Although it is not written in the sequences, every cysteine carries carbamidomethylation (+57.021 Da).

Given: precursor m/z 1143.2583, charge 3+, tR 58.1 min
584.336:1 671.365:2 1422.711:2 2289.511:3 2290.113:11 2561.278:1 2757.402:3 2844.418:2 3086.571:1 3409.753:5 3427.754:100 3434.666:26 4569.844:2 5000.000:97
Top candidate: EVLLESPVSQCPQELLNHPDAQNKPGTVVTK (60%); else something unlisted (40%)
Precursor neutral mass: 3426.753 Da
Peak labels: 584.336 b5, 671.365 b6, 1422.711 y26^2, 2561.278 y23, 2757.402 y25, 2844.418 y26, 3086.571 y28, 3427.754 precursor

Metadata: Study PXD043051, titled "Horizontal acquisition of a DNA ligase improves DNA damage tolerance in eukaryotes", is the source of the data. Organism of origin: Adineta vaga. Recorded for this sample: material: whole animal soluble protein extract. Cleavage enzyme: trypsin. Instrument | timsTOF Pro.